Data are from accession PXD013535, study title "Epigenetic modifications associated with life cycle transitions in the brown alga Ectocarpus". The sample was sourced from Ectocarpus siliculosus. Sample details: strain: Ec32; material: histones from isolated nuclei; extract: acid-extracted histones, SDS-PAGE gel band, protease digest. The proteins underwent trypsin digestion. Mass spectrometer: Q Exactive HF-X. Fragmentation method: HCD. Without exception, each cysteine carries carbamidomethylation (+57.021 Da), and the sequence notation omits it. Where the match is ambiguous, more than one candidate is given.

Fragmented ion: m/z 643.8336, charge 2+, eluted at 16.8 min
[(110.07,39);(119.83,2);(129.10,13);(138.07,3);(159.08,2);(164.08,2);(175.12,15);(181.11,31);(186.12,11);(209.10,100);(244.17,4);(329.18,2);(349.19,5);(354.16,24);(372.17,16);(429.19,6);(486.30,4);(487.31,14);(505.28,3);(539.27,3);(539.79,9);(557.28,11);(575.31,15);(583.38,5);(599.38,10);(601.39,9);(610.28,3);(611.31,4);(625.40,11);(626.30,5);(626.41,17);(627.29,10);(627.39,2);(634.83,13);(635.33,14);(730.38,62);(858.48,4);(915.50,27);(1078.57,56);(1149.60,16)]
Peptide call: HAYGKPQGTTAR
Confidence in the match: confident
Other possibilities: none
Modifications: none | Chemical formula: C55H87N19O17 | Precursor mass error: -0.1 ppm | Share of listed intensity explained: 80% | Cleavages seen: 7 of 11 | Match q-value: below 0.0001 | Protein: Uncharacterized protein (Esi_0148_0063, D8LFF2) | Residues: 117-128 | Order not shown by the fragments: P6-Q7, G8-A11
Interpreted peaks: 110.07 (imm(H)); 159.08 (int GT); 175.12 (y1); 181.11 (a2); 186.12 (int GK); 209.10 (b2); 349.19 (int YGK); 354.16 (b3-H2O); 372.17 (b3); 429.19 (b4); 505.28 (y5); 539.27 (b5-H2O); 539.79 (y10++); 557.28 (b5); 575.31 (y11++); 634.83 (parent-H2O++); 635.33 (parent-H2O++ M+1); 730.38 (y7); 858.48 (y8); 915.50 (y9); 1078.57 (y10); 1149.60 (y11)